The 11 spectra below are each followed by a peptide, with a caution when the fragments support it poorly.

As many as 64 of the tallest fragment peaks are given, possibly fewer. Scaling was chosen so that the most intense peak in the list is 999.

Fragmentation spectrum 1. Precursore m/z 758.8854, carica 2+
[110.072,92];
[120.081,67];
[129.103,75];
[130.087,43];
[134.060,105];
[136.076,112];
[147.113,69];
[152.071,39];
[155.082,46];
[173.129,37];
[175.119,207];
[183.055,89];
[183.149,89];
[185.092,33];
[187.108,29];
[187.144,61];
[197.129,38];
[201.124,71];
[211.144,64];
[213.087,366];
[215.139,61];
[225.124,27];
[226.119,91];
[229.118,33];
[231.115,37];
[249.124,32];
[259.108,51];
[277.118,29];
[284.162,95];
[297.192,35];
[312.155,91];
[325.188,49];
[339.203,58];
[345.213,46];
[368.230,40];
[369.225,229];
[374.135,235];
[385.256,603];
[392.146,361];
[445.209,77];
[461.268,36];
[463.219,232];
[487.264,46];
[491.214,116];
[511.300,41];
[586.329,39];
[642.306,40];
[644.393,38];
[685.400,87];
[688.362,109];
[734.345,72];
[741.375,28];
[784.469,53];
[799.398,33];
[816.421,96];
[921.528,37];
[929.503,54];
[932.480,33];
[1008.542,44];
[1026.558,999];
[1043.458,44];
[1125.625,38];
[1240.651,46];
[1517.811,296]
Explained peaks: {"y1 +R": 175.119, "y3 +PL": 385.256, "y6 +STD": 688.362, "y7 +Q": 816.421, "y8 +L": 929.503, "y9 +P": 1026.558, "y10 +V": 1125.625, "y11 +D": 1240.651, "b2 +YP(+15.99)": 277.118, "b3 +D": 392.146, "b4 +V": 491.214, "y3-NH3": 368.230, "y7-NH3": 799.398, "y9-H2O": 1008.542, "b2-H2O": 259.108, "b3-H2O": 374.135, "a2": 249.124, "a4": 463.219, "internal PL-CO": 183.149, "internal DP-CO": 185.092, "internal VP": 197.129, "internal PL": 211.144, "internal DP": 213.087, "internal DVP": 312.155, "internal PLQ": 339.203, "internal PLQSTD": 642.306, "immonium Y": 136.076}
Call: YP(+15.99)DVPLQSTDPLR
Probability: 0.75

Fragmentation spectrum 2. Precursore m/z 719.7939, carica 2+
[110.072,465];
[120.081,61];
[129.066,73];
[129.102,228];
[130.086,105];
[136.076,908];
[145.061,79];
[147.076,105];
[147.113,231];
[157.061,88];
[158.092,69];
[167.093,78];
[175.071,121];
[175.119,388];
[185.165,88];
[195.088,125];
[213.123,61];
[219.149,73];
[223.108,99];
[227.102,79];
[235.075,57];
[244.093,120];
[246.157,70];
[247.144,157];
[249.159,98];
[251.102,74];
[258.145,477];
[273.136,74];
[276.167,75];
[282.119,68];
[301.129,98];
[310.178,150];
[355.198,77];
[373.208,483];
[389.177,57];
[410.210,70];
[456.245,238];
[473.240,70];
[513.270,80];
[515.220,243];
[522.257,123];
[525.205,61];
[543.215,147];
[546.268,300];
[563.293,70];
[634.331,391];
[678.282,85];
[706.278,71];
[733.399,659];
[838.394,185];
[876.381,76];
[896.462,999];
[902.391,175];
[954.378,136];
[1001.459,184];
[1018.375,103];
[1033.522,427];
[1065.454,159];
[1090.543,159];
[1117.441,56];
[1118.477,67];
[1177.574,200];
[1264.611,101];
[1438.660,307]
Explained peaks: {"y1 +K": 147.113, "y3 +PE": 373.208, "y8": 1018.375, "b2 +SG": 145.061, "b3 +I": 258.145, "y1-H2O": 129.102, "y1-NH3": 130.086, "y3-H2O": 355.198, "y4-H3PO4": 456.245, "y8-CH4SO": 954.378, "y9-CH4SO": 1117.441, "b10-H3PO4": 1065.454, "immonium Y": 136.076}
Call: SGIYSM(+15.99)ETT(+79.97)PEK
Probability: 0.85
Lower-ranked matches: SGIYS(+79.97)M(+15.99)ETTPEK (prob. 0.10)
Too few site-determining ions to place the modification firmly.
Order not shown by the fragments: S1-G2, S5-T9, P10-E11

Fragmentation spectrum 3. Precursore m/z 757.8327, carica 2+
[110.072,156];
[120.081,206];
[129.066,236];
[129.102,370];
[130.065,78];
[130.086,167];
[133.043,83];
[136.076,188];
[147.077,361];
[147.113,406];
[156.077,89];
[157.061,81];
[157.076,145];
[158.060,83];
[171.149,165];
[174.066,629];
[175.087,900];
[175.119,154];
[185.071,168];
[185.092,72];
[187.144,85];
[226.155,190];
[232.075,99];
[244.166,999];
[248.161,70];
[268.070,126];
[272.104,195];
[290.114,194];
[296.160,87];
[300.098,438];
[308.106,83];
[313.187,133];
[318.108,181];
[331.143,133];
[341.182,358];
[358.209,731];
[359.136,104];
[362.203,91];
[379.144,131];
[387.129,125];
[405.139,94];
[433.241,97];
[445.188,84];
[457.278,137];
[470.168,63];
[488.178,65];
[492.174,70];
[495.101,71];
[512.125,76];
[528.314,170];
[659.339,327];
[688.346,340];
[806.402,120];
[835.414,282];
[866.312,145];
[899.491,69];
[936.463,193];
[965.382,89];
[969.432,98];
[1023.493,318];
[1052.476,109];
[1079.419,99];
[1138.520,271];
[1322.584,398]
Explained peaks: {"y1 +K": 147.113, "y2 +P": 244.166, "y3 +N": 358.209, "y4 +V": 457.278, "y5 +A": 528.314, "y6 +C(+57.02)": 688.346, "y7 +F": 835.414, "y8 +T": 936.463, "y9 +S": 1023.493, "y10 +D": 1138.520, "b4": 492.174, "y1-H2O": 129.102, "y1-NH3": 130.086, "y2-H2O": 226.155, "y3-NH3": 341.182, "y11-H2O": 1322.584, "b2-H2O": 157.061, "b3-H2O": 359.136, "a2": 147.077, "internal C(+57.02)A": 232.075, "internal SW(+15.99)-H2O": 272.104, "internal SW(+15.99)": 290.114, "internal FC(+57.02)": 308.106, "internal W(+15.99)D": 318.108, "internal C(+57.02)AV": 331.143, "internal FC(+57.02)A": 379.144, "internal SW(+15.99)D-H2O": 387.129, "internal SW(+15.99)D": 405.139, "internal C(+57.02)AVN": 445.188, "immonium F": 120.081, "immonium C(cam)": 133.043}
Call: SSW(+15.99)DSTFC(+57.02)AVNPK
Probability: 0.75

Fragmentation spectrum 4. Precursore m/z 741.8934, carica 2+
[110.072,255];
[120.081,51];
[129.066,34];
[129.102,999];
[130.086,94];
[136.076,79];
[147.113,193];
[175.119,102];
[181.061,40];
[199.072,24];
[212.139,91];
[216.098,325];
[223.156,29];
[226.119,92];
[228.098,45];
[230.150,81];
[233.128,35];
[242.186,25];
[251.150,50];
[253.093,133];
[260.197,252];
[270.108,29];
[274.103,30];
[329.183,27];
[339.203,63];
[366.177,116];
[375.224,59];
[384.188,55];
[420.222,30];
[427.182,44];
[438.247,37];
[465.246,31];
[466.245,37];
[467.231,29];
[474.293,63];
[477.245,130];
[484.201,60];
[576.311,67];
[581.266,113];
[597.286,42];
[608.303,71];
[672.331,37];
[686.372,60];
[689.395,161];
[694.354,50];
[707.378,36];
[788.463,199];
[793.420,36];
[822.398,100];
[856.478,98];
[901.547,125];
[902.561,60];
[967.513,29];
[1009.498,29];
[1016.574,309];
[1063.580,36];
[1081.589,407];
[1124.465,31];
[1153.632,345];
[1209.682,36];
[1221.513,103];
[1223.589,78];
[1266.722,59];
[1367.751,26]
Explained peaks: {"y1 +K": 147.113, "y2 +L": 260.197, "y3 +D": 375.224, "y4 +V": 474.293, "y6 +PD": 686.372, "y8 +LG": 856.478, "y10 +PQ": 1081.589, "y11 +K": 1209.682, "y13 +GT": 1367.751, "b3 +N(+0.98)GT": 274.103, "b10": 1009.498, "b12 +VD": 1223.589, "y1-H2O": 129.102, "y1-NH3": 130.086, "y2-H2O": 242.186, "y9-NH3": 967.513, "y10-H2O": 1063.580, "b4-H2O": 384.188, "internal GPD": 270.108, "internal PQL": 339.203, "internal PDVD": 427.182, "internal PQLGPD": 608.303}
Call: N(+0.98)GTKPQLGPDVDLK
Probability: 0.98
Order not shown by the fragments: G2-T3, P5-Q6, L7-G8, P9-D10

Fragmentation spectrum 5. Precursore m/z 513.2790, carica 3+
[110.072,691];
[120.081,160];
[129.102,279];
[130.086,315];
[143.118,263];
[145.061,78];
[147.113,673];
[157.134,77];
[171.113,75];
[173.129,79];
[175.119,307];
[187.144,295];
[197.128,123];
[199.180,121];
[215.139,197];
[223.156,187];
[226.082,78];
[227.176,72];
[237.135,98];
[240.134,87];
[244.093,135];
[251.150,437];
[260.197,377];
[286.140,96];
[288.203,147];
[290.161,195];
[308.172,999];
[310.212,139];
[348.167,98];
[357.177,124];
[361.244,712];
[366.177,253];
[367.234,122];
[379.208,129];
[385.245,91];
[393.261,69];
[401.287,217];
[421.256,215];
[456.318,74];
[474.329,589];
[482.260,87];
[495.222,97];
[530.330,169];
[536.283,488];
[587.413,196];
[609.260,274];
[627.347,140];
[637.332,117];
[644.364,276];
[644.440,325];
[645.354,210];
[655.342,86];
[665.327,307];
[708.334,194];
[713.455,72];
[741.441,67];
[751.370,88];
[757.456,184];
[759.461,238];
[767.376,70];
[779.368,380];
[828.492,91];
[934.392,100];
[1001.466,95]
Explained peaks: {"y1 +K": 147.113, "y2 +I": 260.197, "y3 +T": 361.244, "y4 +I": 474.329, "y5 +L": 587.413, "y6 +G": 644.440, "y7 +N(+0.98)": 759.461, "b2 +AV": 171.113, "b3 +H": 308.172, "b4 +I": 421.256, "b5 +D": 536.283, "b6 +E": 665.327, "b7 +N": 779.368, "y1-H2O": 129.102, "y1-NH3": 130.086, "y4-H2O": 456.318, "b3-H2O": 290.161, "b9-NH3": 934.392, "a2": 143.118, "a4": 393.261, "a6": 637.332, "a7": 751.370, "internal IT-CO": 187.144, "internal IT-H2O": 197.128, "internal LI-CO": 199.180, "internal IT": 215.139, "internal HI-CO": 223.156, "internal EN-H2O": 226.082, "internal LI": 227.176, "internal VH": 237.135, "internal EN": 244.093, "internal HI": 251.150, "internal N(+0.98)GL": 286.140, "internal HID": 366.177, "internal GLIT": 385.245, "internal HIDE": 495.222, "immonium H": 110.072}
Call: AVHIDENN(+0.98)GLITIK
Probability: 0.98
Order not shown by the fragments: A1-V2

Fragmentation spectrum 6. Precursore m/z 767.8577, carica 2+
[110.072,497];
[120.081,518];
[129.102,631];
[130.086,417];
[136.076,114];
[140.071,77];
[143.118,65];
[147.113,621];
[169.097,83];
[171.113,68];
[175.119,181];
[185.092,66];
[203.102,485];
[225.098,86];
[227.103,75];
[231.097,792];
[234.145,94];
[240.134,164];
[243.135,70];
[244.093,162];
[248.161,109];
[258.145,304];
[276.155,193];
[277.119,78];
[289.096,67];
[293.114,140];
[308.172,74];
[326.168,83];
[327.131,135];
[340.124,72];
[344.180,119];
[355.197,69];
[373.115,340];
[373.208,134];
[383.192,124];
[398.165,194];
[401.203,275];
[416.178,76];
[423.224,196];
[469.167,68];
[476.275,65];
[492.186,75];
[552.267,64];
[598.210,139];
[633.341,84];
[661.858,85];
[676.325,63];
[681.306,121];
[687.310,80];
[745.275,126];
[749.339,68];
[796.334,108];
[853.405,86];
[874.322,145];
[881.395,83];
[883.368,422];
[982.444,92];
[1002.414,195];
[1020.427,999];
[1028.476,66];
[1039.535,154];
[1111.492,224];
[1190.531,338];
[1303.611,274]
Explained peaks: {"y1 +K": 147.113, "y2 +E": 276.155, "y3 +F": 423.224, "y4 +E": 552.267, "y5 +E": 681.306, "y6 +D": 796.334, "y7 +S": 883.368, "y8 +H": 1020.427, "y10 +GI": 1190.531, "y11 +L": 1303.611, "b2 +TE": 231.097, "b3 +L": 344.180, "b4 +G": 401.203, "b8": 853.405, "b9 +E": 982.444, "b10 +E": 1111.492, "y1-H2O": 129.102, "y1-NH3": 130.086, "y2-H2O": 258.145, "y8-H2O": 1002.414, "b3-H2O": 326.168, "b4-H2O": 383.192, "b6-H2O": 633.341, "a2": 203.102, "a4": 373.208, "internal LG-CO": 143.118, "internal LG": 171.113, "internal HS": 225.098, "internal EL": 243.135, "internal EF": 277.119, "internal GIH": 308.172, "internal HSD": 340.124, "internal HSDE": 469.167, "immonium H": 110.072, "immonium F": 120.081}
Call: TELGIHSDEEFEK at M+1
Probability: 0.99
Order not shown by the fragments: T1-E2

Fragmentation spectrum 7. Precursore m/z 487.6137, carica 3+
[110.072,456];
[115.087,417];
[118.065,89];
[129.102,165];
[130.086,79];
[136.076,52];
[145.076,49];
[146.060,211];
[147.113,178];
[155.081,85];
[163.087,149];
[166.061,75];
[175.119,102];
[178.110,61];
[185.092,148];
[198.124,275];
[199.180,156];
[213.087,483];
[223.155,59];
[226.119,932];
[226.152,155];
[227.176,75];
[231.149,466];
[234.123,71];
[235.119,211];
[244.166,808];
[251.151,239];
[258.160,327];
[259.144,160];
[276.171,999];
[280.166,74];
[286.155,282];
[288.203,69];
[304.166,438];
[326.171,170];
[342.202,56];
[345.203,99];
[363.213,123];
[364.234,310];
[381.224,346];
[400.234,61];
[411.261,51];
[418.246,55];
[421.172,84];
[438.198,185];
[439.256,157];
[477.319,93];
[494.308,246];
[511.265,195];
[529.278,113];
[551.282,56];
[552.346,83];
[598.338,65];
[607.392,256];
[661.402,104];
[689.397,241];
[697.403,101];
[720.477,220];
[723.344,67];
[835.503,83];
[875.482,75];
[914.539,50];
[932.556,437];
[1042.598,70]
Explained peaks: {"y1 +K": 147.113, "y2 +P": 244.166, "y3 +H": 381.224, "y4 +I": 494.308, "y5 +L": 607.392, "y6 +L": 720.477, "y7 +D": 835.503, "y8 +P": 932.556, "b2 +W(+3.99)L": 304.166, "b4 +PQ": 529.278, "y1-H2O": 129.102, "y1-NH3": 130.086, "y3-H2O": 363.213, "y8-H2O": 914.539, "y9-H2O": 1042.598, "b2-H2O": 286.155, "b4-H2O": 511.265, "b6-H2O": 723.344, "a1": 163.087, "a2": 276.171, "internal PD-CO": 185.092, "internal PQ-CO": 198.124, "internal LL-CO": 199.180, "internal PD": 213.087, "internal IH-CO": 223.155, "internal PQ": 226.119, "internal LL": 227.176, "internal HP": 235.119, "internal IH": 251.151, "internal PDL": 326.171, "internal DLL": 342.202, "internal LIH": 364.234, "internal PQPD": 438.198, "internal PDLL": 439.256, "internal LLIH": 477.319, "internal PQPDL": 551.282, "internal PDLLIH": 689.397, "immonium H": 110.072}
Call: W(+3.99)LPQPDLLIHPK
Probability: 0.90
Order not shown by the fragments: W1-L2, P3-Q4

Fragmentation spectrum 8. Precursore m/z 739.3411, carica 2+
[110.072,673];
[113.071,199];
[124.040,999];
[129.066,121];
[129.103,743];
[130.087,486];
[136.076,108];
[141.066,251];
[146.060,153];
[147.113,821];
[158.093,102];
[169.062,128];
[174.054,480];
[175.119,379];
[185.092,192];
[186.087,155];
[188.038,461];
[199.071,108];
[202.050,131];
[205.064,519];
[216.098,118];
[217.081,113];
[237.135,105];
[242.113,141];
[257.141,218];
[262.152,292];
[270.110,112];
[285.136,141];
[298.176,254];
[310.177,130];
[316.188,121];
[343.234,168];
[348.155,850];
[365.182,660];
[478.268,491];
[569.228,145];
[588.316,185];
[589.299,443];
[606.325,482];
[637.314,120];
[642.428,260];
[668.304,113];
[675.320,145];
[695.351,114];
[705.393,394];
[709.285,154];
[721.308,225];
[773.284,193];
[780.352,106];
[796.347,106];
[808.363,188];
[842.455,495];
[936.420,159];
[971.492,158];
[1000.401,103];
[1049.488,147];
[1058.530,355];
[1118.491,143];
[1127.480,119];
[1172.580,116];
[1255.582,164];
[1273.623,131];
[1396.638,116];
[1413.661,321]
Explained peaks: {"y1 +K": 147.113, "y2 +W(+31.99)": 365.182, "y3 +L": 478.268, "y4 +Q": 606.325, "y5 +V": 705.393, "y6 +H": 842.455, "y7 +E": 971.492, "y8 +S": 1058.530, "y9 +N": 1172.580, "y10 +T": 1273.623, "y10++": 637.314, "b2 +GM(+15.99)": 205.064, "b7": 773.284, "b9 +VQ": 1000.401, "y1-H2O": 129.103, "y1-NH3": 130.087, "y2-NH3": 348.155, "y4-H2O": 588.316, "y4-NH3": 589.299, "b2-CH4SO": 141.066, "b3-CH4SO": 242.113, "b8-CH4SO": 808.363, "b9-CH4SO": 936.420, "internal SE-H2O": 199.071, "internal TN": 216.098, "internal SE": 217.081, "internal HV": 237.135, "immonium H": 110.072}
Call: GM(+15.99)TNSEHVQLW(+31.99)K
Probability: 0.90
Order not shown by the fragments: G1-M2

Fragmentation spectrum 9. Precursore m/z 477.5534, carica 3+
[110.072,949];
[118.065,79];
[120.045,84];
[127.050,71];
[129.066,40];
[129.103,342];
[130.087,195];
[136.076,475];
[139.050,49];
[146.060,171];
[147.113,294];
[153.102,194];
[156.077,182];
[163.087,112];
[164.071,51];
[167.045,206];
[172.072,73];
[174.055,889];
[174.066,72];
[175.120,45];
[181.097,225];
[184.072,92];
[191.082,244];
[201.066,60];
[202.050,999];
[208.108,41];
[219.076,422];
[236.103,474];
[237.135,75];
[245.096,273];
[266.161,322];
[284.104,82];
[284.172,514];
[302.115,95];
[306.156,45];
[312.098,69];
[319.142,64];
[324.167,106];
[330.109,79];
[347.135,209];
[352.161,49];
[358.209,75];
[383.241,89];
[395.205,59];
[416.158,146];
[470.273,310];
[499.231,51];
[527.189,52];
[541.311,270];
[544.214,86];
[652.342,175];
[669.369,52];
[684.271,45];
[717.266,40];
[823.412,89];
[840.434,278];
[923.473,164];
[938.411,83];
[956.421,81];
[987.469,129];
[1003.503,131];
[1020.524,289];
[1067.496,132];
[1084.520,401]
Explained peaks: {"y1 +K": 147.113, "y2 +H": 284.172, "y3 +V": 383.241, "y4 +S": 470.273, "y5 +A": 541.311, "y6 +Q": 669.369, "y8 +GN": 840.434, "y9 +M(+15.99)": 987.469, "y10 +P": 1084.520, "b2 +W(+31.99)Q": 347.135, "y1-H2O": 129.103, "y1-NH3": 130.087, "y2-H2O": 266.161, "y6-NH3": 652.342, "y8-NH3": 823.412, "y9-CH4SO": 923.473, "y10-CH4SO": 1020.524, "y10-NH3": 1067.496, "b2-NH3": 330.109, "a1": 191.082, "a2": 319.142, "internal PM(+15.99)G": 302.115, "internal SVH-H2O": 306.156, "internal SVH": 324.167, "internal ASVH": 395.205, "internal PM(+15.99)GN": 416.158, "immonium H": 110.072}
Call: W(+31.99)QPM(+15.99)GNQASVHK
Probability: 0.90
Order not shown by the fragments: W1-Q2, G5-N6

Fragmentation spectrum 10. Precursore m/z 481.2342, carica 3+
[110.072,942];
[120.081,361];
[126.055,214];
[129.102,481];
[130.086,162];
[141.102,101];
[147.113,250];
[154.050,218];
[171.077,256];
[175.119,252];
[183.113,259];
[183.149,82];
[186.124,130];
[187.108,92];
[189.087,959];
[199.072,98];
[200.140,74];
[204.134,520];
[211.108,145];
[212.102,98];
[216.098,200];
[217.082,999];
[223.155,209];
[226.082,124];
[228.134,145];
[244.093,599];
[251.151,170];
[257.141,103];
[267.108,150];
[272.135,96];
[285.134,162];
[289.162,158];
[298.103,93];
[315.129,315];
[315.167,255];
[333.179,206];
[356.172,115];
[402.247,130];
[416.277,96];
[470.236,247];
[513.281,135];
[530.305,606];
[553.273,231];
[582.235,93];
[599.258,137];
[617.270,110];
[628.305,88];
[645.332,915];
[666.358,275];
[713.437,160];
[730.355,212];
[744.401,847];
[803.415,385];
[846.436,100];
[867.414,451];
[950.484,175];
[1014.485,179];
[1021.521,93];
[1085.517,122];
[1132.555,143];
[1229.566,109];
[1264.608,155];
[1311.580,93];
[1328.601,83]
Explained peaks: {"y1 +K": 147.113, "y2 +G": 204.134, "y3 +E": 333.179, "y4 +H": 470.236, "y5 +M(+15.99)": 617.270, "y6 +L": 730.355, "y7 +H": 867.414, "y8 +F": 1014.485, "y9 +A": 1085.517, "y11 +NE": 1328.601, "b2 +IN": 228.134, "y1-H2O": 129.102, "y1-NH3": 130.086, "y2-H2O": 186.124, "y2-NH3": 187.108, "y3-H2O": 315.167, "y5-CH4SO": 553.273, "y5-H2O": 599.258, "y6-CH4SO": 666.358, "y7-CH4SO": 803.415, "y8-CH4SO": 950.484, "y9-CH4SO": 1021.521, "y11-CH4SO": 1264.608, "y11-NH3": 1311.580, "b2-NH3": 211.108, "a2": 200.140, "internal NEA": 315.129, "internal AFH": 356.172, "immonium H": 110.072, "immonium F": 120.081}
Call: INEAFHLM(+15.99)HEGK
Probability: 0.99
Order not shown by the fragments: none

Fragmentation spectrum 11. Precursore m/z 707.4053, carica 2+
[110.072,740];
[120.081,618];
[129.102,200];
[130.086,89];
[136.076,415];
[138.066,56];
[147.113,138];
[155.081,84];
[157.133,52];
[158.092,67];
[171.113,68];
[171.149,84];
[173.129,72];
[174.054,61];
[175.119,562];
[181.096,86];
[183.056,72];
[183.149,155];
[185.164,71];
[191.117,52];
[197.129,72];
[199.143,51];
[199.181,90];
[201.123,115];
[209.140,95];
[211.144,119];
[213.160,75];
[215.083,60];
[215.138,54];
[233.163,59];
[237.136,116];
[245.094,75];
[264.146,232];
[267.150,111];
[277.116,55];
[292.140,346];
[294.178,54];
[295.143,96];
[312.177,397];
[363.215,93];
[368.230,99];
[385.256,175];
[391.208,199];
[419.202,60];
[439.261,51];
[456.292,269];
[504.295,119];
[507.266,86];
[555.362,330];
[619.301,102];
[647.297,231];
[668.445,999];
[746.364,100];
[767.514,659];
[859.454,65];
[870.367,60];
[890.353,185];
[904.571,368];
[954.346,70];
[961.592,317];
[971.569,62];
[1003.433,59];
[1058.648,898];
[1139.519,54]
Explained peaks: {"y1 +R": 175.119, "y3 +PI": 385.256, "y4 +A": 456.292, "y5 +V": 555.362, "y6 +L": 668.445, "y7 +V": 767.514, "y8 +H": 904.571, "y9 +G": 961.592, "y10 +P": 1058.648, "b6": 647.297, "b7 +V": 746.364, "b8 +L": 859.454, "y1-NH3": 158.092, "y3-NH3": 368.230, "a2": 215.083, "a6": 619.301, "internal PG": 155.081, "internal VA": 171.113, "internal LP-CO": 183.149, "internal VL-CO": 185.164, "internal HV-CO": 209.140, "internal LP": 211.144, "internal VL": 213.160, "internal HV": 237.136, "internal PGH": 292.140, "internal PGHV": 391.208, "internal PGHVL": 504.295, "immonium H": 110.072}
Call: C(+39.99)VLPGHVLVAPIR
Probability: 0.35
Lower-ranked matches: C(+39.99)VIPGHVLVAPIR (prob. 0.35)
The I/L forms fit the peaks equally well.

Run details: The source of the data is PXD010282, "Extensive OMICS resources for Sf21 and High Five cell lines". Species in the dataset: Spodoptera frugiperda and Trichoplusia ni. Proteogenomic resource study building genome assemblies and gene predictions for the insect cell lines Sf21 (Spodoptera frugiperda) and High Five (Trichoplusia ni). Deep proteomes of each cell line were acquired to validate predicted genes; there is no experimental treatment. Proteins were subjected to digestion with trypsin. Fragment peaks have been charge-reduced to 1+ wherever their charge could be determined.